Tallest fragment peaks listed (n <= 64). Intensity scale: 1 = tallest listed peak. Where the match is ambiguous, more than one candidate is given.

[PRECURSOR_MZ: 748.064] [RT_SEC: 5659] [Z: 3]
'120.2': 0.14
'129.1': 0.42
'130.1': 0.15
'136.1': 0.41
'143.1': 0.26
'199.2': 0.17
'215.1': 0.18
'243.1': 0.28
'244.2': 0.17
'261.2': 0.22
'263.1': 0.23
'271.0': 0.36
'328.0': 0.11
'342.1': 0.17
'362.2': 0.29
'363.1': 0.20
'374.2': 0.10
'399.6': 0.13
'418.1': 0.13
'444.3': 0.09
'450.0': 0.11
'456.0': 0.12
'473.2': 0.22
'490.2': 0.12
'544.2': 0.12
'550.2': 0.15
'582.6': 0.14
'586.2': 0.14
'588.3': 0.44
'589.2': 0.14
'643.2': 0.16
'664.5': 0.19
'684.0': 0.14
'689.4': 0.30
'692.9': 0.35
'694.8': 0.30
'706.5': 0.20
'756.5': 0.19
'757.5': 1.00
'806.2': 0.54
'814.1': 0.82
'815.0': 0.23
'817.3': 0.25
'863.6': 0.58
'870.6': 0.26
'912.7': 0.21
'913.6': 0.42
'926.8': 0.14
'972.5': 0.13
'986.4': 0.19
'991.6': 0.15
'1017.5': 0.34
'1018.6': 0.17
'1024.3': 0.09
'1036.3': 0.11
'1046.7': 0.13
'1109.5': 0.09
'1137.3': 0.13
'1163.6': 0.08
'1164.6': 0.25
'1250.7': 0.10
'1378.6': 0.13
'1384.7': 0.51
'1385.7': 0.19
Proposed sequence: AAQFVDLLGYFSLKTPQSEK
P(correct): 0.99
Elemental formula: C104H160N24O31; Theoretical neutral mass: 2241.1681 Da; Intensity explained: 46%; Bonds covered: 12 of 19; Residues the ladder does not order: S12-L13, P16-K20
Peak identities:
m/z 588.3: y5
m/z 689.4: y6 +T
m/z 817.3: y7 +K
m/z 1017.5: y9 +SL
m/z 1164.6: y10 +F
m/z 582.6: y10^2
m/z 664.5: y11^2 +Y
m/z 1384.7: y12 +G
m/z 692.9: y12^2
m/z 806.2: y14^2 +LL
m/z 863.6: y15^2 +D
m/z 986.4: y17^2 +FV
m/z 143.1: b2 +AA
m/z 271.0: b3 +Q
m/z 418.1: b4 +F
m/z 129.1: y1-H2O
m/z 473.2: y4-H2O
m/z 684.0: y12-H2O^2
m/z 243.1: a3
m/z 120.2: immonium F
m/z 136.1: immonium Y
m/z 589.2: y5 iso1
m/z 1018.6: y9 iso1
m/z 1385.7: y12 iso1

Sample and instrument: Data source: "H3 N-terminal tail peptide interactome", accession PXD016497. The sample is from Xenopus laevis. Recorded for this sample: material: egg extract; extract: biotinylated H3.3 N-terminal tail peptide pull-down, streptavidin beads. Digestion was done with trypsin. MS/MS on Orbitrap Fusion, fragmentation by HCD. Expect fragment mass errors of up to 0.5 m/z.